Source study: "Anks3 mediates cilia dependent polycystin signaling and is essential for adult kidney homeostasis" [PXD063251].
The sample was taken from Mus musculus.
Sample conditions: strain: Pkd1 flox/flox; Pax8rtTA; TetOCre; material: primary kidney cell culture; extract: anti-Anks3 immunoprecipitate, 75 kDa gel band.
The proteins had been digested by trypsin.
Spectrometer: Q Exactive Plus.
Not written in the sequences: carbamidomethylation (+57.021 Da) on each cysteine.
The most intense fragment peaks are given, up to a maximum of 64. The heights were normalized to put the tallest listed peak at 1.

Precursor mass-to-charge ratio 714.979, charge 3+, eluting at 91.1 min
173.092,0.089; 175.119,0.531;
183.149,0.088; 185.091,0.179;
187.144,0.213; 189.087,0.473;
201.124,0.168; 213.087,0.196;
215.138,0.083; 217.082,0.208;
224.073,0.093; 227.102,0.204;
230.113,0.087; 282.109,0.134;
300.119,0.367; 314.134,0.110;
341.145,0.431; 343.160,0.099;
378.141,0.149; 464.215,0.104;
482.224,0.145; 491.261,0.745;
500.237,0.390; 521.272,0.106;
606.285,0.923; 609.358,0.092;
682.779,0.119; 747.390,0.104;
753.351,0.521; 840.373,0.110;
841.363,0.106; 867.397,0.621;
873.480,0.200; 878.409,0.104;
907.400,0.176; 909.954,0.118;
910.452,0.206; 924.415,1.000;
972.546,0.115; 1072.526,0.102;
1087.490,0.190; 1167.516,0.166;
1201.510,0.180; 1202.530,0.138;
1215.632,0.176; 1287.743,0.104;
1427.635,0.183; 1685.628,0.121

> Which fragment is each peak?
175.119 = y1+; 491.261 = y4+; 606.285 = y5+; 753.351 = y6+; 867.397 = y7+; 924.415 = y8+; 1087.490 = y9+; 1201.510 = y10+; 1427.635 = y12+; 217.082 = b2+; 314.134 = b3+; 907.400 = y8-NH3+; 189.087 = a2+; 185.091 = internal-SP; 201.124 = internal-SL; 213.087 = internal-PD; 227.102 = internal-PE; 230.113 = internal-TQ; 282.109 = internal-PDS-H2O; 300.119 = internal-PDS; 341.145 = internal-PEN; 500.237 = internal-PDSLS

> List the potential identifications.
* DTPDSLSPENYGNFDTQSR [99%]

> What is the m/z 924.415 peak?
Peak at m/z 924.415, assigned y8+: the last 8 residues (GNFDTQSR), charge 1+.

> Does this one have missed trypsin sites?
It has none.